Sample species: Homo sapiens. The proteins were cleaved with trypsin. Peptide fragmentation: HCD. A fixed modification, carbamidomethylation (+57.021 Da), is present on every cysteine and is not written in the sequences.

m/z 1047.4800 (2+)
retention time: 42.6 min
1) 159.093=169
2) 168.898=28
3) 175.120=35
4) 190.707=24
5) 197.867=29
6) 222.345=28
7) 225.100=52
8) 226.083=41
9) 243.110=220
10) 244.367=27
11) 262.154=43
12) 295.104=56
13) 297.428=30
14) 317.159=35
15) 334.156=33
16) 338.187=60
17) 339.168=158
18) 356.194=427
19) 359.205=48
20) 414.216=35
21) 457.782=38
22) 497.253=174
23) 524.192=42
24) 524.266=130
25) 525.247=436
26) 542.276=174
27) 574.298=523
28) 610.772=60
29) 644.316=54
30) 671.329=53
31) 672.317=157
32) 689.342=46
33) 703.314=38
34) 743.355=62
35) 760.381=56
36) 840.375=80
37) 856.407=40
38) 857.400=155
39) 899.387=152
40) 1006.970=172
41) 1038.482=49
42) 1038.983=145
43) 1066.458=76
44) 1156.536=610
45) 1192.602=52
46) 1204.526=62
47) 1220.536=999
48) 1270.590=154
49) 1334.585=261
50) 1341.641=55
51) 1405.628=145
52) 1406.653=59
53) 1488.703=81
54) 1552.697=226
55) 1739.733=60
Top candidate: QNLWFANPGGSNSM(+15.99)PSQSR
How sure: 0.99
Formula: C88H132N28O30S
Mass error: +3.3 ppm
Intensity explained: 81%
Protein: Protein Smaug homolog 2 (SAMD4B, Q5PRF9)
Organism: Homo sapiens
Fragment matches: y1 (175.12), y2 (262.15), y5 (574.30), y10 (1066.46), y12 (1220.54), y12^2 (610.77), y13 (1334.59), y14 (1405.63), y14^2 (703.31), y15 (1552.70), b2 (243.11), b3 (356.19), b4 (542.28), b5 (689.34), b6 (760.38), y12-CH4SO (1156.54), y13-CH4SO (1270.59), b2-H2O (225.10), b2-NH3 (226.08), b3-H2O (338.19), b3-NH3 (339.17), b4-H2O (524.27), b4-NH3 (525.25), b5-H2O (671.33), b5-NH3 (672.32), b6-NH3 (743.36), b7-H2O (856.41), b7-NH3 (857.40), precursor-H2O^2 (1038.48), precursor-NH3^2 (1038.98), internal WF (334.16), internal NLW (414.22), Imm-W (159.09)